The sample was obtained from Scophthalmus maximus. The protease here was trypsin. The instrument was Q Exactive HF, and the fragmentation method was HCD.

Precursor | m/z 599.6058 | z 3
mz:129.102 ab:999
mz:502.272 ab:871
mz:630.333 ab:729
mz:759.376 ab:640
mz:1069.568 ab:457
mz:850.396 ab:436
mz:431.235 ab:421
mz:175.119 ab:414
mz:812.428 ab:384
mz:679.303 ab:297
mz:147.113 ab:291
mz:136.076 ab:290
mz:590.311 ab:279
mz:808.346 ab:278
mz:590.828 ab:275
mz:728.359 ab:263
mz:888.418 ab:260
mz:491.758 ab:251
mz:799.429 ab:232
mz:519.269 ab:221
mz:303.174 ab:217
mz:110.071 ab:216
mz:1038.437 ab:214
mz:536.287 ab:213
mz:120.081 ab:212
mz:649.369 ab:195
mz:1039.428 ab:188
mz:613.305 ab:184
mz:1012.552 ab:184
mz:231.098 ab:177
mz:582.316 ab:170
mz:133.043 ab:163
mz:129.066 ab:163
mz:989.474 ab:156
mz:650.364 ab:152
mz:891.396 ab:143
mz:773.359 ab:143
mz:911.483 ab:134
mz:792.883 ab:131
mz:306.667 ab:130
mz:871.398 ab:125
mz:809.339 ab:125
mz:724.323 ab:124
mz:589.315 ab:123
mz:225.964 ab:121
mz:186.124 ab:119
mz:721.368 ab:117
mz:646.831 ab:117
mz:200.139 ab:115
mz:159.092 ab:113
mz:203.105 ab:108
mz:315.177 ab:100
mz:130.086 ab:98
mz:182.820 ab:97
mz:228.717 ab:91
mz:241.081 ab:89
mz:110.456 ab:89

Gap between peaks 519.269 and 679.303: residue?
With a residue mass of 160.031, cysteine (C) with carbamidomethylation matches the gap of 160.034.

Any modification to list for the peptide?
Yes, it carries carbamidomethylation on C5.

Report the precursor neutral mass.
The neutral mass is 1795.796 Da, from (m/z − 1.00728) × 3.

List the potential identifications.
KWGFC[Carbamidomethyl]ETEEQAQQR [99%]

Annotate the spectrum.
F immonium = 120.081, C(cam) immonium = 133.043, W immonium = 159.092, y1 = 175.119, ET internal = 231.098, y2 = 303.174, b2 = 315.177, y3 = 431.235, y4 = 502.272, b4 = 519.269, y5-NH3 = 613.305, y5 = 630.333, b5 = 679.303, y6 = 759.376, b6 = 808.346, y7-NH3 = 871.398, y7 = 888.418, y8 = 989.474, b8 = 1038.437

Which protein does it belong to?
peptidylprolyl isomerase (F2P81_023921, A0A6A4RVZ4), residues 1088 to 1101; the same sequence is also encoded elsewhere (other genes: 1).